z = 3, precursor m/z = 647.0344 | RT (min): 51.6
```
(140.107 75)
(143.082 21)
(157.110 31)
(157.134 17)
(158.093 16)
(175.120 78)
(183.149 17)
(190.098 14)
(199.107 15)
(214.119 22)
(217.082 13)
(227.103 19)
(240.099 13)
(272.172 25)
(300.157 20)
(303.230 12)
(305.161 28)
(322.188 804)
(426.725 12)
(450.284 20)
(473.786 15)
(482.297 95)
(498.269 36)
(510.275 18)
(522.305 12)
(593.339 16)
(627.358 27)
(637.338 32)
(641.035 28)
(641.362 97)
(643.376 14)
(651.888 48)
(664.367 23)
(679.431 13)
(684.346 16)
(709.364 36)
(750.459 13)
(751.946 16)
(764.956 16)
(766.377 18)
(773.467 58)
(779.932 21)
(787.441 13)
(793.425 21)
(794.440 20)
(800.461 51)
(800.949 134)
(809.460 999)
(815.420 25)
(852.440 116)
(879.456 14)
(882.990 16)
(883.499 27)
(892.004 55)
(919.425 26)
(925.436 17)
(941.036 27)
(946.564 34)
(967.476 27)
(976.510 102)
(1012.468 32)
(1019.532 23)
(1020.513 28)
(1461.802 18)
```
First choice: RPIK[+56.0262]GAAGRPLELSDFR - high
Precursor error: +0.7 ppm
Bonds covered: 10 of 16
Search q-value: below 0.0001
Source protein: Lamina-associated polypeptide 2, isoforms beta/gamma (TMPO, P42167)
Protein positions: 365-381
Taxon: Homo sapiens
Measured neutral mass: 1938.081 Da
Peak assignments: int. AA at 143.082 | y1-H2O at 157.110 | y1-NH3 at 158.093 | y1 at 175.120 | y2-NH3 at 305.161 | y2 at 322.188 | b9-NH3++ at 473.786 | b9++ at 482.297 | b10-NH3++ at 522.305 | y5 at 637.338 | precursor-H2O+++ at 641.035 | precursor-NH3+++ at 641.362 | b12-NH3++ at 643.376 | b12++ at 651.888 | b6 at 679.431 | b7 at 750.459 | b14++ at 751.946 | y6 at 766.377 | b15-H2O++ at 800.461 | b15-NH3++ at 800.949 | b15++ at 809.460 | y7 at 879.456 | b16++ at 882.990 | y16-NH3++ at 883.499 | y16++ at 892.004 | b9-NH3 at 946.564 | y8 at 976.510

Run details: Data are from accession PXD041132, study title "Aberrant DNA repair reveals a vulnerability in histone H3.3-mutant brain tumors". Derived from Homo sapiens. Conditions of this sample: strain: U2OS; material: cells (histone gel bands from total extract). The peptides result from digestion with trypsin. Fragment spectra were generated by HCD and measured on Q Exactive HF.